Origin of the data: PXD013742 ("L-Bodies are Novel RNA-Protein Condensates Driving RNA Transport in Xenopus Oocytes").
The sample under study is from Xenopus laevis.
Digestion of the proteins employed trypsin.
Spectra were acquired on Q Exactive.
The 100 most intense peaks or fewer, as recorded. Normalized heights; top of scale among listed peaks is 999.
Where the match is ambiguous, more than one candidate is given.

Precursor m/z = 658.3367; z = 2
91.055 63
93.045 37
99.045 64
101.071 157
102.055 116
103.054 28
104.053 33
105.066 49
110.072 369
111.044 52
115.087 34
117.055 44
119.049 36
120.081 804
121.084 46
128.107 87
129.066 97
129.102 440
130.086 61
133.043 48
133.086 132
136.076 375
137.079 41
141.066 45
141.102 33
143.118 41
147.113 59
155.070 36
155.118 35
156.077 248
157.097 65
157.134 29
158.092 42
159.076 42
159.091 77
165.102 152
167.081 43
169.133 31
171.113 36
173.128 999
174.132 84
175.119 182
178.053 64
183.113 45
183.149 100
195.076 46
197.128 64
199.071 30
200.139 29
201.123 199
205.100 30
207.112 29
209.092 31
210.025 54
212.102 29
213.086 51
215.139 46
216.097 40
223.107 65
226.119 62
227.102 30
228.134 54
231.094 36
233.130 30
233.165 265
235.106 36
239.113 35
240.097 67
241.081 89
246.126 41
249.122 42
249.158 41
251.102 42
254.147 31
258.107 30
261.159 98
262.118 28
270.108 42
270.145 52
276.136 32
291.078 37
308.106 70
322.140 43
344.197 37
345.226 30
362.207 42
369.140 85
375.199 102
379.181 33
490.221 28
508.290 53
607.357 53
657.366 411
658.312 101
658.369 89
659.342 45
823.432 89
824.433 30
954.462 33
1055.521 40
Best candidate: IFTMSEVYGIR [very high]
Chemical formula: C60H94N14O17S
Calculated monoisotopic mass: 1314.6642 Da
Precursor error: -4.1 ppm
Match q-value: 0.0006
Precursor neutral mass: 1314.659 Da
Ion assignments:
mz,ion
102.055,imm E
104.053,imm M
120.081,imm F
121.084,imm F isotope
136.076,imm Y
137.079,imm Y isotope
158.092,y1-NH3+
175.119,y1+
233.165,a2+
261.159,b2+
344.197,b3-H2O+
345.226,y3+
362.207,b3+
508.290,y4+
607.357,y5+
823.432,y7+
824.433,y7+ isotope
954.462,y8+
1055.521,y9+